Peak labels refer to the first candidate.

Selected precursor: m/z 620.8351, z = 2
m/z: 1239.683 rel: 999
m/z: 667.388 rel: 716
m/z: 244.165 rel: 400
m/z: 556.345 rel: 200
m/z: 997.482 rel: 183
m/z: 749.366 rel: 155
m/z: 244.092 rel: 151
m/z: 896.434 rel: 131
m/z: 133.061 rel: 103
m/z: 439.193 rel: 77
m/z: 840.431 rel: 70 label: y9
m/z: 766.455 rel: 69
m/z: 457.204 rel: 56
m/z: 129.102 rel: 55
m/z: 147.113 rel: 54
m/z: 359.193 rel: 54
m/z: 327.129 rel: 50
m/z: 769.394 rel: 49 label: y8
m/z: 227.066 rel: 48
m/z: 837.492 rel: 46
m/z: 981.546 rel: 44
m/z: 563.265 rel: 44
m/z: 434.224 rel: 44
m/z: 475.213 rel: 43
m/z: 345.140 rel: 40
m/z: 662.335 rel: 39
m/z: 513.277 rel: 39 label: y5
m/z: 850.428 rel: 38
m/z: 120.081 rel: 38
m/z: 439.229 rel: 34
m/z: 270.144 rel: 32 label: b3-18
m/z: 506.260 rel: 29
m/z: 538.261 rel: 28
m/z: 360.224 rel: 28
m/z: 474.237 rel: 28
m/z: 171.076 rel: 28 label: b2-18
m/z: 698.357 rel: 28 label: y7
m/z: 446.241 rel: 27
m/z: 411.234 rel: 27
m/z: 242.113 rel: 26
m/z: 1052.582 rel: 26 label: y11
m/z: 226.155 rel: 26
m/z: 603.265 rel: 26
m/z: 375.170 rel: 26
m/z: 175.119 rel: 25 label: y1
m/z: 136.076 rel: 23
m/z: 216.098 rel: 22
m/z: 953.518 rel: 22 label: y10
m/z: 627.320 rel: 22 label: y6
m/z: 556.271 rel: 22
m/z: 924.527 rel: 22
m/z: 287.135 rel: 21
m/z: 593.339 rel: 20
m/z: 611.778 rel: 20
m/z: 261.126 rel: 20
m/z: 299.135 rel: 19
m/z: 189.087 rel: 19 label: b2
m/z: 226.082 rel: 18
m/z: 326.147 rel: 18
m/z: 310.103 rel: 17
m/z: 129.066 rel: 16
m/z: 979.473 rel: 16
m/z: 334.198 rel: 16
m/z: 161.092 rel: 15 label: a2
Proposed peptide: TSVLAAANPPSGR 0.90
Elemental formula: C52H89N17O18
Mass error: -1.2 ppm
Explained intensity: 8%
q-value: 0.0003
Precursor neutral mass: 1239.656 Da
Residues the ladder does not order: T1-S2, P9-G12

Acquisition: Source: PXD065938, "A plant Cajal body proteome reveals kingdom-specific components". Origin (species): Nicotiana benthamiana. Conditions of this sample: material: leaf nuclear fractions and isolated Cajal bodies; extract: fluorescence-activated sorted nuclei and particles, crosslink reversed; method: label-free, Orbitrap Exploris 480, top20 HCD; pooled peak list. Proteins were cut into peptides with trypsin. The peak lists were processed by MaxQuant, which moves fragments of known charge to their 1+ m/z.